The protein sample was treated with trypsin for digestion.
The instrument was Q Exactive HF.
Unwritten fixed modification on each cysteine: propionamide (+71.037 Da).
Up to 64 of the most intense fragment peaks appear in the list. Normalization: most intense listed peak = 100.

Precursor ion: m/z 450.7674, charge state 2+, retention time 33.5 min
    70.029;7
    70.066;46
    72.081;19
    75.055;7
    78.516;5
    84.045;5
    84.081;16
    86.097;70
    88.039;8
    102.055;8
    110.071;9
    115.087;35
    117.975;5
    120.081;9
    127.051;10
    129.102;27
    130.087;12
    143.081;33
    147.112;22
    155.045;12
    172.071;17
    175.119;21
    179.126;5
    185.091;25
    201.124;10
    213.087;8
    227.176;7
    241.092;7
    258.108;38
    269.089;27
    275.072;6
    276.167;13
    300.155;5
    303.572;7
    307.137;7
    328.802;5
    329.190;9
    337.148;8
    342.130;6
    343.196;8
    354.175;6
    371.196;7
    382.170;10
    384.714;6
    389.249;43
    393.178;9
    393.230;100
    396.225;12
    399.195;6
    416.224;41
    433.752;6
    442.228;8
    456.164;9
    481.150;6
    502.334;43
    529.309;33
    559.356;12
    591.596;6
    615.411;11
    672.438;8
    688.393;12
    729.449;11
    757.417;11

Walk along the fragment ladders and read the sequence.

The neutral mass calculated from the precursor m/z 450.7674 and charge 2+ is 899.520 Da.

y series | from C-terminus | start H2O + H+ (19.018):
y1 175.119: +156.101 = R
y2 276.167: +101.048 = T
y3 389.249: +113.082 = L/I
y4 502.334: +113.085 = L/I
y5 615.411: +113.077 = L/I
y6 672.438: +57.027 = G
MH+ minus the last y ion: 228.09 = a gap that fits M + P, or N + N (order open)

b ladder, read from the N-terminal end, beginning with a proton (1.007):
b2 172.071: +171.064 = a gap that fits G + N (order open)
b? 399.195: +227.124 = a gap that fits A + R, or L/I + N, or Q + V (order open)

b 172.071 plus y 672.438 differs from the neutral mass plus two protons by 57.03 = G

So far the sequence reads [gap 171.064]GGLLLTR, with masses in place of the unread parts. Each L may be isoleucine.

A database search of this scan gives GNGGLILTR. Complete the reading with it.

171.064: GN, 171.064 by calculation
Calculated mass 899.519 Da; observed 899.520 Da.

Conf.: secure, 99%
Ions assigned:
m/z 86.10: L/I immonium
m/z 155.05: b2-NH3
m/z 172.07: b2
m/z 175.12: y1
m/z 269.09: b4-NH3
m/z 276.17: y2
m/z 382.17: b5-NH3
m/z 389.25: y3
m/z 399.20: b5
m/z 502.33: y4
m/z 615.41: y5
m/z 672.44: y6
Likely interfering peptide: AADLLSGPR (2+), giving b2 143.08, b3 258.11, y3 329.19, y4 416.22, y5 529.31, y7 757.42